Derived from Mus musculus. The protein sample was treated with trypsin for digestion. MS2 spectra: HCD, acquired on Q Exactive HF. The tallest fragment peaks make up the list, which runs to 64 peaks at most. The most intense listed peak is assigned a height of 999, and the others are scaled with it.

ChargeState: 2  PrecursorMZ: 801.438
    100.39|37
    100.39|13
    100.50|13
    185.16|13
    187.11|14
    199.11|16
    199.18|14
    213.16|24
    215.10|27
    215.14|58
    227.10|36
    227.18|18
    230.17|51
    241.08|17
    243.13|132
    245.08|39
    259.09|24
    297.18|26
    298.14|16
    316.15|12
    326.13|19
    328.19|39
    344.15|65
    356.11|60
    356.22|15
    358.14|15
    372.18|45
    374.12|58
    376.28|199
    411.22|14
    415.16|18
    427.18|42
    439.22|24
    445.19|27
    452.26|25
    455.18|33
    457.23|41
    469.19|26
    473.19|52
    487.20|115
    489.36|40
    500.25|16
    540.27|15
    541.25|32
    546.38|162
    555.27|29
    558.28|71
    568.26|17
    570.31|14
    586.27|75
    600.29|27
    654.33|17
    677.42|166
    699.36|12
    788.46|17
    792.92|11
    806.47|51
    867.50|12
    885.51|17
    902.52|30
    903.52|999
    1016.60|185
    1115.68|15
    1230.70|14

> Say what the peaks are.
376.28 (y1) | 489.36 (y2) | 546.38 (y3) | 677.42 (y4) | 806.47 (y5) | 903.52 (y6) | 452.26 (y6(2+)) | 1016.60 (y7) | 1115.68 (y8) | 1230.70 (y9) | 243.13 (b2) | 372.18 (b3) | 487.20 (b4) | 586.27 (b5) | 699.36 (b6) | 788.46 (y5-H2O) | 885.51 (y6-H2O) | 469.19 (b4-H2O) | 568.26 (b5-H2O) | 215.14 (a2) | 558.28 (a5) | 792.92 (prec-NH3(2+)) | 185.16 (internal VL-CO) | 187.11 (internal DV-CO) | 199.11 (internal PE-CO) | 213.16 (internal VL) | 215.10 (internal DV) | 227.10 (internal PE) | 241.08 (internal EE-H2O) | 245.08 (internal ED) | 259.09 (internal EE) | 326.13 (internal EDV-H2O) | 328.19 (internal DVL) | 344.15 (internal EDV) | 356.11 (internal EED-H2O) | 358.14 (internal PEM) | 374.12 (internal EED) | 415.16 (internal PEMG) | 457.23 (internal EDVL) | 473.19 (internal EEDV) | 230.17 (cleaved tag)

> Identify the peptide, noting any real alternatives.
* LEEDVLPEMGIK(tmt)	0.99

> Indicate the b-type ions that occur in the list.
b2, b3, b4, b5 and b6.